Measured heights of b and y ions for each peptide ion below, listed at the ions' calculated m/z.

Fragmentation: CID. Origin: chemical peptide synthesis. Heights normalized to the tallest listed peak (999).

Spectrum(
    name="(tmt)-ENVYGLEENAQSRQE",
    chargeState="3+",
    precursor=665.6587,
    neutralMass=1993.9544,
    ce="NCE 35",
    peaks=[
    (260.13, 10, "y_4^2+"),
    (276.12, 70, "y_2"),
    (359.21, 20, "b_1"),
    (416.70, 30, "y_7^2+"),
    (432.22, 120, "y_3"),
    (473.26, 30, "b_2"),
    (481.22, 10, "y_8^2+"),
    (519.25, 270, "y_4"),
    (545.74, 40, "y_9^2+"),
    (572.32, 150, "b_3"),
    (602.28, 50, "y_10^2+"),
    (630.79, 200, "y_11^2+"),
    (647.31, 290, "y_5"),
    (712.33, 30, "y_12^2+"),
    (718.35, 80, "y_6"),
    (735.39, 130, "b_4"),
    (761.86, 30, "y_13^2+"),
    (792.41, 190, "b_5"),
    (832.39, 70, "y_7"),
    (860.43, 999, "b_13^2+"),
    (905.49, 250, "b_6"),
    (924.46, 500, "b_14^2+"),
    (961.43, 60, "y_8"),
    (1034.54, 80, "b_7"),
    (1090.48, 20, "y_9"),
    (1163.58, 30, "b_8")
]
)

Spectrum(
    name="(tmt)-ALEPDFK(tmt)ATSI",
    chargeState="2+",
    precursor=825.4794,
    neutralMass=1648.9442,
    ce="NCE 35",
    peaks=[
    (301.21, 190, "b_1"),
    (414.29, 240, "b_2"),
    (505.79, 20, "y_7^2+"),
    (543.33, 779, "b_3"),
    (554.32, 10, "y_8^2+"),
    (630.37, 270, "b_7^2+"),
    (640.39, 20, "b_4"),
    (665.89, 300, "b_8^2+"),
    (716.42, 30, "b_9^2+"),
    (748.48, 100, "y_5"),
    (755.41, 709, "b_5"),
    (759.93, 10, "b_10^2+"),
    (895.55, 739, "y_6"),
    (902.48, 50, "b_6"),
    (1010.57, 40, "y_7"),
    (1107.62, 999, "y_8"),
    (1236.67, 150, "y_9"),
    (1259.74, 10, "b_7"),
    (1349.75, 160, "y_10")
]
)

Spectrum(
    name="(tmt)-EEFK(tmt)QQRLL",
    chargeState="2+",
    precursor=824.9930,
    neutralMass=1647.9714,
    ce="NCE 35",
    peaks=[
    (359.21, 110, "b_1"),
    (401.29, 40, "y_3"),
    (488.26, 180, "b_2"),
    (496.79, 10, "b_4^2+"),
    (529.35, 50, "y_4"),
    (560.82, 20, "b_5^2+"),
    (581.37, 250, "y_7^2+"),
    (624.85, 90, "b_6^2+"),
    (635.32, 50, "b_3"),
    (645.89, 430, "y_8^2+"),
    (657.40, 80, "y_5"),
    (702.90, 999, "b_7^2+"),
    (759.45, 519, "b_8^2+"),
    (992.58, 70, "b_4"),
    (1014.66, 80, "y_6"),
    (1120.64, 80, "b_5"),
    (1161.73, 220, "y_7"),
    (1248.70, 70, "b_6"),
    (1290.77, 130, "y_8")
]
)

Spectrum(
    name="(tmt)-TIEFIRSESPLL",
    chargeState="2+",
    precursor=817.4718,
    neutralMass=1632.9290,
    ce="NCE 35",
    peaks=[
    (331.22, 110, "b_1"),
    (342.24, 60, "y_3"),
    (401.23, 10, "y_7^2+"),
    (429.27, 40, "y_4"),
    (444.30, 110, "b_2"),
    (457.77, 20, "y_8^2+"),
    (495.30, 120, "b_6^2+"),
    (531.30, 20, "y_9^2+"),
    (538.82, 80, "b_7^2+"),
    (573.34, 300, "b_3"),
    (603.34, 519, "b_8^2+"),
    (645.35, 10, "y_6"),
    (646.86, 240, "b_9^2+"),
    (652.37, 40, "y_11^2+"),
    (695.38, 210, "b_10^2+"),
    (720.41, 220, "b_4"),
    (751.92, 999, "b_11^2+"),
    (801.45, 100, "y_7"),
    (833.50, 140, "b_5"),
    (914.53, 110, "y_8"),
    (989.60, 70, "b_6"),
    (1061.60, 320, "y_9"),
    (1076.63, 20, "b_7"),
    (1190.64, 240, "y_10"),
    (1205.67, 80, "b_8"),
    (1292.70, 130, "b_9"),
    (1303.73, 230, "y_11")
]
)

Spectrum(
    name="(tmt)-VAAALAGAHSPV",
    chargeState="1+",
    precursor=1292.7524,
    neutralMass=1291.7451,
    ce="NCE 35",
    peaks=[
    (400.28, 40, "b_2"),
    (471.31, 90, "b_3"),
    (542.35, 190, "b_4"),
    (638.33, 20, "y_7"),
    (655.43, 270, "b_5"),
    (726.47, 300, "b_6"),
    (751.41, 20, "y_8"),
    (783.49, 420, "b_7"),
    (822.45, 20, "y_9"),
    (854.53, 659, "b_8"),
    (893.48, 20, "y_10"),
    (964.52, 60, "y_11"),
    (991.59, 509, "b_9"),
    (1078.62, 999, "b_10"),
    (1175.67, 140, "b_11")
]
)

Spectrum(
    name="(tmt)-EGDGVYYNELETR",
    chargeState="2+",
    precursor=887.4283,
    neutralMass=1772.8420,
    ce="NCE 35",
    peaks=[
    (276.17, 100, "y_2"),
    (359.21, 90, "b_1"),
    (405.21, 10, "y_3"),
    (416.23, 50, "b_2"),
    (518.29, 130, "y_4"),
    (531.26, 919, "b_3"),
    (588.28, 80, "b_4"),
    (647.34, 20, "y_5"),
    (687.35, 190, "b_5"),
    (761.38, 60, "y_6"),
    (850.41, 190, "b_6"),
    (924.44, 80, "y_7"),
    (1013.48, 100, "b_7"),
    (1087.51, 170, "y_8"),
    (1127.52, 70, "b_8"),
    (1186.57, 30, "y_9"),
    (1243.60, 999, "y_10"),
    (1256.56, 200, "b_9"),
    (1358.62, 30, "y_11"),
    (1369.65, 80, "b_10"),
    (1415.64, 140, "y_12"),
    (1498.69, 240, "b_11"),
    (1599.74, 50, "b_12")
]
)

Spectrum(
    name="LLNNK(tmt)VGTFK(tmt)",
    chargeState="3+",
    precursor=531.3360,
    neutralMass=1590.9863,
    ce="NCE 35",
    peaks=[
    (227.18, 50, "b_2"),
    (262.18, 10, "y_2^2+"),
    (312.70, 40, "y_3^2+"),
    (341.22, 60, "b_3"),
    (376.28, 480, "y_1"),
    (390.74, 100, "y_5^2+"),
    (406.76, 360, "b_5^2+"),
    (455.26, 40, "b_4"),
    (456.30, 749, "b_6^2+"),
    (484.81, 110, "b_7^2+"),
    (523.34, 619, "y_2"),
    (535.33, 10, "b_8^2+"),
    (569.37, 100, "y_6^2+"),
    (608.87, 110, "b_9^2+"),
    (624.39, 240, "y_3"),
    (626.39, 240, "y_7^2+"),
    (681.41, 999, "y_4"),
    (683.42, 400, "y_8^2+"),
    (739.96, 20, "y_9^2+"),
    (780.48, 190, "y_5"),
    (812.52, 40, "b_5")
]
)

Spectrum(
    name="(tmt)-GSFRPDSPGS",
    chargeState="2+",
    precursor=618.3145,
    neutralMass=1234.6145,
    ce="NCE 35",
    peaks=[
    (260.12, 30, "y_3"),
    (347.16, 20, "y_4"),
    (374.22, 20, "b_2"),
    (445.24, 999, "b_6^2+"),
    (475.22, 30, "y_9^2+"),
    (488.76, 709, "b_7^2+"),
    (521.29, 30, "b_3"),
    (537.28, 20, "b_8^2+"),
    (559.24, 30, "y_6"),
    (565.79, 80, "b_9^2+"),
    (677.39, 30, "b_4"),
    (889.47, 40, "b_6"),
    (976.50, 10, "b_7")
]
)

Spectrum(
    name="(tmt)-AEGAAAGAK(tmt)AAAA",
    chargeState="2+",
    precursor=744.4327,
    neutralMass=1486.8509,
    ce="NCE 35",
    peaks=[
    (301.21, 60, "b_1"),
    (430.25, 190, "b_2"),
    (487.27, 80, "b_3"),
    (529.81, 60, "y_11^2+"),
    (558.31, 220, "b_4"),
    (593.35, 519, "b_9^2+"),
    (594.33, 30, "y_12^2+"),
    (629.35, 939, "b_5"),
    (660.42, 110, "y_5"),
    (664.39, 999, "b_11^2+"),
    (699.91, 999, "b_12^2+"),
    (700.38, 270, "b_6"),
    (731.46, 60, "y_6"),
    (757.40, 70, "b_7"),
    (788.48, 230, "y_7"),
    (828.44, 90, "b_8"),
    (859.52, 210, "y_8"),
    (930.56, 200, "y_9"),
    (1001.59, 60, "y_10"),
    (1058.62, 320, "y_11"),
    (1187.66, 130, "y_12")
]
)

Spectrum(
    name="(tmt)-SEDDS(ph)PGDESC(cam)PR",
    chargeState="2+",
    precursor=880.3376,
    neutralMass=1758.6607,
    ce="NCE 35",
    peaks=[
    (272.17, 30, "y_2"),
    (317.20, 50, "b_1"),
    (382.16, 120, "y_6^2+"),
    (410.67, 140, "y_7^2+"),
    (432.20, 50, "y_3"),
    (519.23, 80, "y_4"),
    (542.69, 120, "y_9^2+"),
    (561.27, 20, "b_3"),
    (648.28, 999, "y_5"),
    (676.30, 170, "b_4"),
    (722.24, 70, "y_12^2+"),
    (763.30, 210, "y_6"),
    (820.33, 320, "y_7"),
    (843.30, 370, "b_5"),
    (917.38, 619, "y_8"),
    (940.35, 20, "b_6"),
    (997.37, 140, "b_7"),
    (1112.40, 440, "b_8"),
    (1241.44, 50, "b_9"),
    (1314.43, 10, "y_11"),
    (1328.47, 50, "b_10"),
    (1488.50, 100, "b_11"),
    (1585.56, 10, "b_12")
]
)